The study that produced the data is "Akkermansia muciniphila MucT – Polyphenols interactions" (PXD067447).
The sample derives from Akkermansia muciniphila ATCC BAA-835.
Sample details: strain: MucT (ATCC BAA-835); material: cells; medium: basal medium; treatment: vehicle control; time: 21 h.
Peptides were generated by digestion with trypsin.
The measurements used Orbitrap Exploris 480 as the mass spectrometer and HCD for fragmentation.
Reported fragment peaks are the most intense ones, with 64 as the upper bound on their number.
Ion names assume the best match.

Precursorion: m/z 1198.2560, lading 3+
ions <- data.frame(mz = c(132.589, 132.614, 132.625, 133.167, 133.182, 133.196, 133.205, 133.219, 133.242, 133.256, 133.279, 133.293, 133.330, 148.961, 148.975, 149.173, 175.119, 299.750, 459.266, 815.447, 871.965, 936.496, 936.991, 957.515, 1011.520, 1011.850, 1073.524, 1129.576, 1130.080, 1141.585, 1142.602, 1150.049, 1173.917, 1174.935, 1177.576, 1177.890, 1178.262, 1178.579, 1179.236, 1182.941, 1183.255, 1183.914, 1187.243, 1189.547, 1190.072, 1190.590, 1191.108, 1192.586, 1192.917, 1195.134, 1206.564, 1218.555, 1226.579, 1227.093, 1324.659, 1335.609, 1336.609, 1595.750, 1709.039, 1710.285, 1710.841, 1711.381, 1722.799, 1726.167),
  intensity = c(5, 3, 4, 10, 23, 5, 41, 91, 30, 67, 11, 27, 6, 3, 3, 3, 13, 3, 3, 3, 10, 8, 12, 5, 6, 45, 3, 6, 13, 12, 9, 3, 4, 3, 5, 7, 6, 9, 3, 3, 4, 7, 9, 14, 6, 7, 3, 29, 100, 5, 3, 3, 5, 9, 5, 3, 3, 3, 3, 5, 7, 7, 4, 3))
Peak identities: {"175.119": "y1", "459.266": "y5", "871.965": "y18++", "936.496": "y19++", "936.991": "y19++ iso1", "957.515": "y11", "1129.576": "y23++", "1130.080": "y23++ iso1", "1141.585": "y13", "1189.547": "b11-NH3", "1192.586": "parent-NH3+++", "1192.917": "parent-NH3+++ iso1", "1206.564": "b11", "1226.579": "b22++", "1335.609": "b12", "1336.609": "b12 iso1"}
Proposed peptide: GSIMGDKTRMEELSGEENAFIRPSPSGGSLGGVAR
P(correct): 0.60
Other possibilities: anything else (0.40)